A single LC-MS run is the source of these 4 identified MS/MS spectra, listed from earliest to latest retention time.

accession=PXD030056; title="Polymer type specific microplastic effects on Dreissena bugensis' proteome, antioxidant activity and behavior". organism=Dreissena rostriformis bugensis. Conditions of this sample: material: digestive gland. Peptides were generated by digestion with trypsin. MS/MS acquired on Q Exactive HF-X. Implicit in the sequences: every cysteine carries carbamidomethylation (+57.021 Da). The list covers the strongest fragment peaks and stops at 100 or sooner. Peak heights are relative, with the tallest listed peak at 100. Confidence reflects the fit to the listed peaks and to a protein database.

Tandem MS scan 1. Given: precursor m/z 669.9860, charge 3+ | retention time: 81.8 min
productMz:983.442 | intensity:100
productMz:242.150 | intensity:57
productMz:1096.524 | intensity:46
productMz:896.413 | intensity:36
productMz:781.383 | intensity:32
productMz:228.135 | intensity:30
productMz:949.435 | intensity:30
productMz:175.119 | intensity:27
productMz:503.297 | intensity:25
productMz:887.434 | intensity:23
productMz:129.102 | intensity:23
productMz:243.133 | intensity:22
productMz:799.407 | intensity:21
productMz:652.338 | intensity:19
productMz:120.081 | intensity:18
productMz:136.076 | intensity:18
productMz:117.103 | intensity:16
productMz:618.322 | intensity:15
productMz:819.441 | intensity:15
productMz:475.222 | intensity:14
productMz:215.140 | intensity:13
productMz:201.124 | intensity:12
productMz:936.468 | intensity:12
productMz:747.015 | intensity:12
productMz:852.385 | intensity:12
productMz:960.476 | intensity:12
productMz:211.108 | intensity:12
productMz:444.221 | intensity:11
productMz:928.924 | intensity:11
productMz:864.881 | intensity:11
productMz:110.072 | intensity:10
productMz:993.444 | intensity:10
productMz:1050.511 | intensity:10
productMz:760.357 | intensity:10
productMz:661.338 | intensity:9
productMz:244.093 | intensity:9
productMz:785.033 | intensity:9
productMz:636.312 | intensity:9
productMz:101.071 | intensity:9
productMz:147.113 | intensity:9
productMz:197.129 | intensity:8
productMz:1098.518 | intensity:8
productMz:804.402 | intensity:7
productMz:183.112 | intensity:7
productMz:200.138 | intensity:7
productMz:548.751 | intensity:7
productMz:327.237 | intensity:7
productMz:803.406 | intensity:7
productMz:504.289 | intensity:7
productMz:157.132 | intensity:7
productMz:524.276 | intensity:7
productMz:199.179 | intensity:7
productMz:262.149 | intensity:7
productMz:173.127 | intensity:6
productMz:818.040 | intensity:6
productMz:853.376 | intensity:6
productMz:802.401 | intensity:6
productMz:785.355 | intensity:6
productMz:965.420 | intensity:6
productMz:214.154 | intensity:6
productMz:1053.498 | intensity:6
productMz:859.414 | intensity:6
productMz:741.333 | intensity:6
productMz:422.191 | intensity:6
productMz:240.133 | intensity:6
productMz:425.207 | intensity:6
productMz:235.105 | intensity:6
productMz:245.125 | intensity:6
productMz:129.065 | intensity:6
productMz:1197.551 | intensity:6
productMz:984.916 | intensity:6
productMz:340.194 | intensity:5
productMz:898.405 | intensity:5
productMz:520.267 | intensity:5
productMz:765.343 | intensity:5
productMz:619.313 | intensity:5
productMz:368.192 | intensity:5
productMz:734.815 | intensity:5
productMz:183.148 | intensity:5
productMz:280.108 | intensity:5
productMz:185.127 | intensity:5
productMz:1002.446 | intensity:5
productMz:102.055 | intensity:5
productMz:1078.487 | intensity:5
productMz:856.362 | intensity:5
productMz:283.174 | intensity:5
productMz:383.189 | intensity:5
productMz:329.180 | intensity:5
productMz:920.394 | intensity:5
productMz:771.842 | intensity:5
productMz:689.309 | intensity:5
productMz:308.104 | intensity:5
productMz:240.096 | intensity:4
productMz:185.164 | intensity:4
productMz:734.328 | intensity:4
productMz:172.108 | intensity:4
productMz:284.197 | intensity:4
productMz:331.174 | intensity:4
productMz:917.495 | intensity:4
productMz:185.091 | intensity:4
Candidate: LAQDLSSAGYDPEHYVSR (prob. 0.90)
PTMs: none
Precursor mass error: +1.4 ppm
Protein: Exocyst complex component 8 (DPMN_123023, A0A9D4GQI3)
Position in protein: 6-23
Fragment assignments: immonium Q (101.07) | immonium E (102.06) | immonium H (110.07) | immonium Y (136.08) | a(2) (157.13) | y(3)-H2O(2+) (172.11) | y(1) (175.12) | b(2) (185.13) | y(2)-NH3 (245.13) | y(2) (262.15) | y(5)(2+) (331.17) | y(7)(2+) (444.22) | y(4) (524.28) | y(5) (661.34) | y(13)(2+) (734.33) | b(16)-H2O(2+) (864.88) | y(7) (887.43) | y(8) (1002.45)

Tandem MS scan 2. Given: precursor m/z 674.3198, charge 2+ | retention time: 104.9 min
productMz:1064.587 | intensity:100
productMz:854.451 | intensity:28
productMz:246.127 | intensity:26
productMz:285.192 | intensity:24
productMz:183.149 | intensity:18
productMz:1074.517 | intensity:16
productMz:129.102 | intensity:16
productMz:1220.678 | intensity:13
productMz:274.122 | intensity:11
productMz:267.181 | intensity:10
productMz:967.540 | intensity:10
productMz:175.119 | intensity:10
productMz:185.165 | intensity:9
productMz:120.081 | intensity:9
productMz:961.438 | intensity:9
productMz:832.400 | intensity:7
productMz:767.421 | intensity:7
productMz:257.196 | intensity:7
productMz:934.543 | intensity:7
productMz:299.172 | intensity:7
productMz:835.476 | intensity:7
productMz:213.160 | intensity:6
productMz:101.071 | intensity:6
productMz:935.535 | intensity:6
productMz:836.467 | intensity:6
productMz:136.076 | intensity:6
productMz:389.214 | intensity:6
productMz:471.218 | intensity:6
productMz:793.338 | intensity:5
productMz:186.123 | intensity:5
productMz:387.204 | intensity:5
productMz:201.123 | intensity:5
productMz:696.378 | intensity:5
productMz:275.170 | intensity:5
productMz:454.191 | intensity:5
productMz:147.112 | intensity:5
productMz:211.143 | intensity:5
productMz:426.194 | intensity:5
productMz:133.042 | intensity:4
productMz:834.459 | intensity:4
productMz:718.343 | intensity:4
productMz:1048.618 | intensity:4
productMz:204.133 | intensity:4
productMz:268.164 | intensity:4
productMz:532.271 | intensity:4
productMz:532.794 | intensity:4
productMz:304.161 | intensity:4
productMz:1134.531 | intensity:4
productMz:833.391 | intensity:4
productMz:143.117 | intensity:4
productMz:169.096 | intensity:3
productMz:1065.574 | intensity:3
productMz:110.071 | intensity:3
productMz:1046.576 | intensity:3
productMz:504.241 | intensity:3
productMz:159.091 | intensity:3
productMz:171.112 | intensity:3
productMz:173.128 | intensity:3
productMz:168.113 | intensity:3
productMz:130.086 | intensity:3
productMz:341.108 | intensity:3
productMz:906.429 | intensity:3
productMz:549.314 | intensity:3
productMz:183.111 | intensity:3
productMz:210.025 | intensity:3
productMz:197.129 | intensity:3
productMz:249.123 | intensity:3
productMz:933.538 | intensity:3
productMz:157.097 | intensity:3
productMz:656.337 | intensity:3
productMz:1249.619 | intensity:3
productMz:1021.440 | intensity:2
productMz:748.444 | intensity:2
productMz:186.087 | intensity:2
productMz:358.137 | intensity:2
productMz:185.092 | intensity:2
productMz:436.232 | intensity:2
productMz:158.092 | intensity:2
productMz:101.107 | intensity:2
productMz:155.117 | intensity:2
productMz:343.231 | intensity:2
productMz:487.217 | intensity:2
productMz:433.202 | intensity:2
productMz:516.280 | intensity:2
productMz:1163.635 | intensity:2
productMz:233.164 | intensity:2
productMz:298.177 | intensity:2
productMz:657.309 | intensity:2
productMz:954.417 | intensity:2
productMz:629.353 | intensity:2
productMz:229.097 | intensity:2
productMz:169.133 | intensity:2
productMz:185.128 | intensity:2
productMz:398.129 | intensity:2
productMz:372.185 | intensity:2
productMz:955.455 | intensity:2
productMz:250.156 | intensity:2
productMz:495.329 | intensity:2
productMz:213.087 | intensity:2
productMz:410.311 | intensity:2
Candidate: CLLENWVEER (prob. 0.99)
PTMs: only the fixed ones
Precursor mass error: -2.8 ppm
Fragment assignments: a(1) (133.04) | y(1)-NH3 (158.09) | immonium W (159.09) | y(1) (175.12) | a(2) (246.13) | b(2) (274.12) | y(2) (304.16) | b(3) (387.20) | y(3) (433.20) | y(4) (532.27) | y(5) (718.34) | y(6) (832.40) | y(7) (961.44) | y(8) (1074.52)
Apparently also in the isolation window: KGVPISAFIFGGR (2+), giving b(2) (186.12) | b(3) (285.19) | y(4) (436.23) | b(5) (495.33) | y(5) (549.31) | y(6) (696.38) | y(7) (767.42) | y(8) (854.45) | y(10) (1064.59) | y(12) (1220.68)

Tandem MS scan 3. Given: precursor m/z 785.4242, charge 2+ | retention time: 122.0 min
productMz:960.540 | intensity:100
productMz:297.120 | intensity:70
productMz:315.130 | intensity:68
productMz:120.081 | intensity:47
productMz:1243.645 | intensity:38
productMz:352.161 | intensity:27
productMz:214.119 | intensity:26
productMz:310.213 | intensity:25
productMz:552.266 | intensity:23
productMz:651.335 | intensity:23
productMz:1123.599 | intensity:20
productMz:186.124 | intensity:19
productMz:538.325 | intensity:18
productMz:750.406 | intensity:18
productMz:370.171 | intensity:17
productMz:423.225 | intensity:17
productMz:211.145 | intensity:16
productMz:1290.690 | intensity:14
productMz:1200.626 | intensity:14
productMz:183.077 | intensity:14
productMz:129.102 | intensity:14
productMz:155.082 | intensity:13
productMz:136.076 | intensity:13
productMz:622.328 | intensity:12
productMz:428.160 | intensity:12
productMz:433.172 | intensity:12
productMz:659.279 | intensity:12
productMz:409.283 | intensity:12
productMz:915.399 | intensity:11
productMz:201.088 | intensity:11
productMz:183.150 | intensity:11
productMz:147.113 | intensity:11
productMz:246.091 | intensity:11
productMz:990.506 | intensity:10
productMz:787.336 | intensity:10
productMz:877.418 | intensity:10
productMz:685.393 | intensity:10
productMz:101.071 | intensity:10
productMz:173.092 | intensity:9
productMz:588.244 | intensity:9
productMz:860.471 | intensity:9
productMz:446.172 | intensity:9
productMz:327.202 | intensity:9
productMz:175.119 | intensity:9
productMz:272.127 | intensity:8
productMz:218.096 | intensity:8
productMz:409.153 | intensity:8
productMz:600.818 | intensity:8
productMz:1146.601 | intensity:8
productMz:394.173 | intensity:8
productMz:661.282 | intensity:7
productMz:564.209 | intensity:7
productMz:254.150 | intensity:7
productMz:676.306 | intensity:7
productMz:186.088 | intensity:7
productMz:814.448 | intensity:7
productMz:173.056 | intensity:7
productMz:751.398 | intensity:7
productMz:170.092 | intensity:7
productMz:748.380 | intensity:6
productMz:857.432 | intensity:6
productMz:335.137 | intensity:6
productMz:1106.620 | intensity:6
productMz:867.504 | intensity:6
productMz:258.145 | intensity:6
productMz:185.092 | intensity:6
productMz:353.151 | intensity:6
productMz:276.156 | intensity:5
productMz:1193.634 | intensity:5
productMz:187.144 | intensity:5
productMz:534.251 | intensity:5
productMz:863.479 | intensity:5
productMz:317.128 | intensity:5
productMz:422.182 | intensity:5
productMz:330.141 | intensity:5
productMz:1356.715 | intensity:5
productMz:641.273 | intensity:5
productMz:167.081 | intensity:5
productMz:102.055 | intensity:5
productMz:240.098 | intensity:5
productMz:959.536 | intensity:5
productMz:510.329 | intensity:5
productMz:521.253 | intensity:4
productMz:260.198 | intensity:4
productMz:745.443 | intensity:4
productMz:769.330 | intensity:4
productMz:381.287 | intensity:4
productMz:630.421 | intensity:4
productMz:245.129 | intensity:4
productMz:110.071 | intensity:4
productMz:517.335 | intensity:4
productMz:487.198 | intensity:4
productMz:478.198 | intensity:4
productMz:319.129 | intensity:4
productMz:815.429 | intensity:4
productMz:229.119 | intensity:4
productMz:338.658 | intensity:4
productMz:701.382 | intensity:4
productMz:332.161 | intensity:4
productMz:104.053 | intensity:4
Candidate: NVLPGVLEQVVSCR (prob. 0.90)
PTMs: only the fixed ones
Precursor mass error: -0.4 ppm
Fragment assignments: immonium Q (101.07) | immonium E (102.06) | y(1) (175.12) | a(2) (186.12) | b(2) (214.12) | b(3) (327.20) | y(3) (422.18) | y(4) (521.25) | y(11)(2+) (622.33) | y(6) (748.38) | y(7) (877.42) | y(8) (990.51) | y(10) (1146.60) | y(11) (1243.65) | y(12) (1356.72)

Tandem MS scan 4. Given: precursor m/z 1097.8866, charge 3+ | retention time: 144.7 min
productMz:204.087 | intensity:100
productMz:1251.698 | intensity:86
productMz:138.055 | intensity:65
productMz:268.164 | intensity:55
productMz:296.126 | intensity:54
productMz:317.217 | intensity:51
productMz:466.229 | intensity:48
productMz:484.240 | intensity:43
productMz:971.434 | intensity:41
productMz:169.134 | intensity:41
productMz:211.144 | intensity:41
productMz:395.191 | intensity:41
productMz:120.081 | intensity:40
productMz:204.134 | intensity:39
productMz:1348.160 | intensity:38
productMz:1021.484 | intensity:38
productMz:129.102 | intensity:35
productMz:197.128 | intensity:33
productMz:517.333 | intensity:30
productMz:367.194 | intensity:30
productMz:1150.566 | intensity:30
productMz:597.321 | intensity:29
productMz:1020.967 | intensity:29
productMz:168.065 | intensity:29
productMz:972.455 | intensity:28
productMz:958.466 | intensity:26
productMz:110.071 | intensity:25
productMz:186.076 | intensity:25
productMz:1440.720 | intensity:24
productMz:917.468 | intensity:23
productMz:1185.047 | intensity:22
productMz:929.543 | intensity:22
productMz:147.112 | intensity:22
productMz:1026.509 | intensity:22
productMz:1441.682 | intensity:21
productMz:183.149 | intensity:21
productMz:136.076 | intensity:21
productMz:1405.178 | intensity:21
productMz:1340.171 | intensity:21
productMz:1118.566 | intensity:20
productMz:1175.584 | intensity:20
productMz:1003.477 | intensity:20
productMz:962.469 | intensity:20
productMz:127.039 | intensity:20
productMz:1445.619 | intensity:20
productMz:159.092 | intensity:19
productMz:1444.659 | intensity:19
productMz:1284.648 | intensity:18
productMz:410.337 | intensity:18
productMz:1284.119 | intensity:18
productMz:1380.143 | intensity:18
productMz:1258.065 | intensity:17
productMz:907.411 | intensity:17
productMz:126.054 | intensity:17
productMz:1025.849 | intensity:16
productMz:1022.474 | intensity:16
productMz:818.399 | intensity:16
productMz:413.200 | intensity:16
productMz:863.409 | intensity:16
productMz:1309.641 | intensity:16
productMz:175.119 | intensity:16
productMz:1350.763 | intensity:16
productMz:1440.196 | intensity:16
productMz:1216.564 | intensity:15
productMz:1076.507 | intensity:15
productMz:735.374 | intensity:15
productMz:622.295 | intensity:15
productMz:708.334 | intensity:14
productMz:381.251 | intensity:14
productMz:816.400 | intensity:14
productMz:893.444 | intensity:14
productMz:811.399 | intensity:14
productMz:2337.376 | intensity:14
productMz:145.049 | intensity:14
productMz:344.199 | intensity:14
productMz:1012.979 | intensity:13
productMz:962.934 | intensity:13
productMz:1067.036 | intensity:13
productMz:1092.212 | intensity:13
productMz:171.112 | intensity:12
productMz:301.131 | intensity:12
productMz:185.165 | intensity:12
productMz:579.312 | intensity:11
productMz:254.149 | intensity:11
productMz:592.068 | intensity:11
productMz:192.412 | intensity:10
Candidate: ESPVAIETDKANEQHYEVPTEFFLTVLGK (prob. 0.90)
PTMs: none
Precursor mass error: +1.0 ppm
Protein: Uncharacterized protein (DPMN_180207, A0A9D4EHQ7)
Position in protein: 44-72
Fragment assignments: immonium H (110.07) | immonium F (120.08) | y(1)-H2O (129.10) | immonium Y (136.08) | y(1) (147.11) | y(2) (204.13) | int(PVA) (268.16) | b(3)-H2O (296.13) | y(3) (317.22) | int(PVAI) (381.25) | b(4)-H2O (395.19) | b(4) (413.20) | b(5)-H2O (466.23) | b(5) (484.24) | y(5) (517.33) | b(6)-H2O (579.31) | b(6) (597.32) | b(15)-H2O(2+) (816.40) | b(17)-NH3(2+) (962.93) | b(17)(2+) (971.43) | b(18)(2+) (1020.97) | y(27)(3+) (1025.85) | y(18)-H2O(2+) (1067.04) | prec-NH3(3+) (1092.21) | y(20)(2+) (1175.58) | y(11) (1251.70) | b(22)(2+) (1258.07) | y(23)(2+) (1348.16) | y(12) (1350.76)